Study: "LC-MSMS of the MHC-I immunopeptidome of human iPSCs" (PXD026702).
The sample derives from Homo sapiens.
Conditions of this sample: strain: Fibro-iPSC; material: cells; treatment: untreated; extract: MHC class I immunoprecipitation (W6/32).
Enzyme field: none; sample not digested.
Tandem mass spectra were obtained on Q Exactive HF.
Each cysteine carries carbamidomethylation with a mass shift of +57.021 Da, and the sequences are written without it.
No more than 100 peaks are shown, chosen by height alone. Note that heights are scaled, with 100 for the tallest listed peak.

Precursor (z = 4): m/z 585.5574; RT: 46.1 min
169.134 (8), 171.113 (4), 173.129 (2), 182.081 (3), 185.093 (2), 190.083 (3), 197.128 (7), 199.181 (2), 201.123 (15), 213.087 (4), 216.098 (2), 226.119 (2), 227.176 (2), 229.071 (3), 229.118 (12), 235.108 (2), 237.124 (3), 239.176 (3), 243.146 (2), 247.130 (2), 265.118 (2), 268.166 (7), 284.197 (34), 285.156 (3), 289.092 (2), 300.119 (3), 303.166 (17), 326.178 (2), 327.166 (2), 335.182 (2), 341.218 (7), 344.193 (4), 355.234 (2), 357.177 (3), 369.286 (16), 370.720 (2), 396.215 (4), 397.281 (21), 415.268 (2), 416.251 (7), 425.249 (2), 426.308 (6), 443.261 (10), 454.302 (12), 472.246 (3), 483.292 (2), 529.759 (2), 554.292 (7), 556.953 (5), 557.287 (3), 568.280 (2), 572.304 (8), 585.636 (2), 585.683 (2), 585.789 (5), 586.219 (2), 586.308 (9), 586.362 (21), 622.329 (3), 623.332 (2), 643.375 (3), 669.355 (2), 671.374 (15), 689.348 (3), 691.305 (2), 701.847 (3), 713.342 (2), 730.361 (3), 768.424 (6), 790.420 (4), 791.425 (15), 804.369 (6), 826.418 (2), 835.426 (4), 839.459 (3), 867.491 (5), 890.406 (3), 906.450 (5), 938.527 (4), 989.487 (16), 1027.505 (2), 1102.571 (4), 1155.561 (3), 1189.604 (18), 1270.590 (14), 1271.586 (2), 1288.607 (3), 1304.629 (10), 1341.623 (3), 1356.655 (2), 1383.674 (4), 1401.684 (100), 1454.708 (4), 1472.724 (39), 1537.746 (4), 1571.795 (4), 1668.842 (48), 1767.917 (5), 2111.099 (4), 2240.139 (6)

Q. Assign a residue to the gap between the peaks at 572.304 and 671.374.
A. Gap: 99.070 | Match: valine (V) | Residue mass: 99.068

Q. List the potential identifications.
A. VETNKVPVAPDSIGKDGEKQDL
Confidence: almost certain

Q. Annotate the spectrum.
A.
  169.134 VP-CO internal
  171.113 VA internal
  185.093 PD-CO internal
  197.128 VP internal
  201.123 a2
  213.087 PD internal
  216.098 TN internal
  229.118 b2
  243.146 NK internal
  247.130 y2
  268.166 PVA internal
  300.119 PDS internal
  344.193 TNK internal
  357.177 y3-H2O
  425.249 b8-H2O^2
  443.261 TNKV internal
  554.292 b5-H2O
  556.953 y16^3
  557.287 y16^3 iso1
  572.304 b5
  643.375 a6
  671.374 b6
  689.348 y6
  768.424 b7
  804.369 y7
  826.418 y16-NH3^2
  867.491 b8
  938.527 b9
  989.487 y9
  1102.571 y10
  1189.604 y11
  1304.629 y12
  1383.674 y13-H2O
  1401.684 y13
  1454.708 y14-H2O
  1472.724 y14
  1571.795 y15
  1668.842 y16
  1767.917 y17
  2111.099 y20
  2240.139 y21

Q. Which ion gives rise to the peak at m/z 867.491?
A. That's b8 at m/z 867.491, in other words the first 8 residues (VETNKVPV), charge 1+.